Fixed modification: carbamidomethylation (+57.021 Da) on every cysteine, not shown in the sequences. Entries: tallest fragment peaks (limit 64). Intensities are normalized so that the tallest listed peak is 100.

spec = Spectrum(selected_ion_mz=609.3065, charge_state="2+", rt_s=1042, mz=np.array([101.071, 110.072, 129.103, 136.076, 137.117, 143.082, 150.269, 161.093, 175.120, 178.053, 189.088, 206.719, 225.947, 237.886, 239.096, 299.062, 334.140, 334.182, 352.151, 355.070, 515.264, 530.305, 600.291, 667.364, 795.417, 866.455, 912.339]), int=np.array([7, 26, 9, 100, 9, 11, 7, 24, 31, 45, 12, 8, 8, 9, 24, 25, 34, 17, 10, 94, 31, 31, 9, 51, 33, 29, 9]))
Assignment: TSYAQHQQVR (confidence 99%)
PTMs: none
Calculated monoisotopic mass: 1216.5949 Da
Source protein: Small ribosomal subunit protein eS1 (RPS3A, P61247)
Residues: 153-162
Measured neutral mass: 1216.598 Da
Stretches of unproven order: T1-S2, Q7-V9
Assignments:
- immonium Q, 101.071
- immonium H, 110.072
- immonium Y, 136.076
- a2, 161.093
- y1, 175.120
- b2, 189.088
- b3-18, 334.140
- y5(2+), 334.182
- b3, 352.151
- y8(2+), 515.264
- y4, 530.305
- precursor-18(2+), 600.291
- y5, 667.364
- y6, 795.417
- y7, 866.455

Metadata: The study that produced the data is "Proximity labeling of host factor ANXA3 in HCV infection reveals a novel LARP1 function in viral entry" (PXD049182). Experimental condition: organism: Homo sapiens; hepatitis C virus; strain: Huh7.5; material: cell lysate streptavidin pull-down; extract: biotinylated proteins, streptavidin enrichment, in-gel trypsin digest. The digestion used trypsin. The mass spectrometer used was Q Exactive, with HCD as the fragmentation method.